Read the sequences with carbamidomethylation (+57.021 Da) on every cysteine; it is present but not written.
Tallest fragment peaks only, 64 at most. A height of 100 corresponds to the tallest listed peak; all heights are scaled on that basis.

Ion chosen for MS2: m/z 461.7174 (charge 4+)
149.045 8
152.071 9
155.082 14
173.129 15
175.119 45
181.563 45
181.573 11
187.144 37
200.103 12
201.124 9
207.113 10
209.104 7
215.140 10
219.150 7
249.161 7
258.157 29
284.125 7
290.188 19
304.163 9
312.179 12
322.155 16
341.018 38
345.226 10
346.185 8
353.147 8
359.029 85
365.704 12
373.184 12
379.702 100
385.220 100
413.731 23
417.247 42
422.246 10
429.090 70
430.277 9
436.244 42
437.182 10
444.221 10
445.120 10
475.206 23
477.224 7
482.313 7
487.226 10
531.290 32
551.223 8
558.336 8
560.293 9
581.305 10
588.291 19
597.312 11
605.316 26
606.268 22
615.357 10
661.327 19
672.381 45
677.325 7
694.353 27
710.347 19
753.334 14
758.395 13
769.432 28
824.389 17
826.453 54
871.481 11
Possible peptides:
#1 HAEHIK(ac)LYGSDNDM(ox)R (99%)
Modified residues: acetylation on K6 and oxidation on M14; Precursor mass error: +4.7 ppm; Cleavages seen: 9 of 14; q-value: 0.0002; Protein: Glutamine synthetase (GLN1, P32288); Location: 278-292; Stretches of unproven order: H1-A2, E3-H4, Y8-D11
Fragment assignments: 175.12 (y_1), 322.16 (y_2), 437.18 (y_3), 551.22 (y_4), 209.10 (b_2), 475.21 (b_4), 588.29 (b_5), 758.40 (b_6), 379.70 (b_6(2+)), 871.48 (b_7), 436.24 (b_7(2+)), 258.16 (y_2-CH4SO), 373.18 (y_3-CH4SO), 487.23 (y_4-CH4SO), 753.33 (b_13-NH3(2+)), 560.29 (a_5)

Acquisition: The biological source of the sample is Saccharomyces cerevisiae. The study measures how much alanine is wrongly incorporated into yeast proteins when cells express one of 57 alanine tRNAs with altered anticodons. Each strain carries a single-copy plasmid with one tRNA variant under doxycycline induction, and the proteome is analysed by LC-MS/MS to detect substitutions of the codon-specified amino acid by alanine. Sample conditions: material: cells; medium: medium lacking leucine and uracil. For digestion, trypsin was used. Spectra were acquired by HCD fragmentation; the instrument was Orbitrap Eclipse.